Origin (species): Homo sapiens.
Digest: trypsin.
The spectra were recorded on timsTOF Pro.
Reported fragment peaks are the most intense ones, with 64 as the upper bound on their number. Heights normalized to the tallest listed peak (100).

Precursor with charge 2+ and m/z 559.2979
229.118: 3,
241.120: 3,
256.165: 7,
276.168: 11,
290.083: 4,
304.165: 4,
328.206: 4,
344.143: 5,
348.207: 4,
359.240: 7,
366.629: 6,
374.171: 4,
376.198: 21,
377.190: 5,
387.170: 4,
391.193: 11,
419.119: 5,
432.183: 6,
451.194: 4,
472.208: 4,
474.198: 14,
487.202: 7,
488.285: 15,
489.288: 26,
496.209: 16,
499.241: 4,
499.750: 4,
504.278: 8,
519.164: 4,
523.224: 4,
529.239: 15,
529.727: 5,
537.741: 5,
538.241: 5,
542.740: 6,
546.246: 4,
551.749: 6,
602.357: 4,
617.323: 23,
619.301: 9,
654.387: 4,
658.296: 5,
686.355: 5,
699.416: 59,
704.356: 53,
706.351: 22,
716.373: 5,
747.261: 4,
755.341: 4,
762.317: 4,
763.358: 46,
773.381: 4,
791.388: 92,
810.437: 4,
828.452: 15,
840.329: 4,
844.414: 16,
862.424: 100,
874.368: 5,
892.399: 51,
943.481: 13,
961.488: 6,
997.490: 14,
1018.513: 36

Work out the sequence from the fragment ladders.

The neutral mass of the precursor (m/z 559.2979, 2+) is 1116.581 Da.

y ladder from the C-terminus, baseline water + proton = 19.018:
y(n) 359.240: +340.222 = a stretch that the mass alone does not identify
y(n) 488.285: +129.045 = E
y(n) 617.323: +129.038 = E
y(n) 704.356: +87.033 = S
y(n) 791.388: +87.032 = S
y(n) 862.424: +71.036 = A
y(n) 961.488: +99.064 = V
y(n) 1018.513: +57.025 = G
MH+ minus the last y ion: 99.08 = V

From these steps alone: VGVASSEE(340.222 Da).

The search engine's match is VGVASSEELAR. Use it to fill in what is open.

- LAR: calculated 340.222, observed 340.222
Peptide mass: 1116.578 Da (calculated).

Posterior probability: 99%
Ion assignments: 256.17 = b3; 359.24 = y3; 488.29 = y4; 617.32 = y5; 704.36 = y6; 773.38 = y7-H2O; 791.39 = y7; 844.41 = y8-H2O; 862.42 = y8; 961.49 = y9; 1018.51 = y10
Probably mixed in: C(pam)DEPILSNR/2 at m/z 559.27, with 419.12 = b3; 602.36 = y5; 699.42 = y6; 828.45 = y7; 943.48 = y8